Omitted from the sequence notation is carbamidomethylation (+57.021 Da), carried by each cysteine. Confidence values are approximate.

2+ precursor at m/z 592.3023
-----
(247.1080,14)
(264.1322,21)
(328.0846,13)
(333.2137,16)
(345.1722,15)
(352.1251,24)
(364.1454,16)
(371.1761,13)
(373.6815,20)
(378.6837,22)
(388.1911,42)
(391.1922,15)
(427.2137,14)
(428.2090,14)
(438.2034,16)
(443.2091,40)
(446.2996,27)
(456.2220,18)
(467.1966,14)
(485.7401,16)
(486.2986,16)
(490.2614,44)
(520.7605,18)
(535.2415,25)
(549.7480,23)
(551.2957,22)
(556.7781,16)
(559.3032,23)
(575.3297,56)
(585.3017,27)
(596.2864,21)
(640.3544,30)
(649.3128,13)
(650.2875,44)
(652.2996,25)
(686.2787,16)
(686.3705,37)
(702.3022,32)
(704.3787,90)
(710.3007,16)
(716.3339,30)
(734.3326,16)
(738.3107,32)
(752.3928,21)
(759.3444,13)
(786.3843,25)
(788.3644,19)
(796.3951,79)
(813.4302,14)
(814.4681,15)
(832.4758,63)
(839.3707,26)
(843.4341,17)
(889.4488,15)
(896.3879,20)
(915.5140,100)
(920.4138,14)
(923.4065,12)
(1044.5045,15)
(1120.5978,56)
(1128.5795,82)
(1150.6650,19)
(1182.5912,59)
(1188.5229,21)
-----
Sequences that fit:
  GFM[Oxidation]KEELSVK (confidence 99%)
Formula: C52H86N12O17S; Calculated monoisotopic mass: 1182.5955 Da; Matched intensity: 28%; Bonds covered: 6 of 9; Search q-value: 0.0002; From protein: Cystathionine beta-synthase (Cbs, Q91WT9); Species: Mus musculus; Residues whose order the peaks leave open: G1-F2, S8-K10
Interpreted peaks:
333.21,y3
446.30,y4
490.26,y8^2+
575.33,y5
686.37,y6-H2O
704.38,y6
738.31,b6
814.47,y7-H2O
832.48,y7
915.51,y8-CH4SO
920.41,b8-H2O

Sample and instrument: Taxonomy: Mus musculus. Recorded for this sample: material: sperm from caudal epididymis; time: 8 weeks old; multiplexed genotypes: Tmem232 knockout and wild type. The protease used was trypsin. The mass spectrometer used for acquisition was timsTOF Pro. Fragment peaks have been charge-reduced to 1+ wherever their charge could be determined.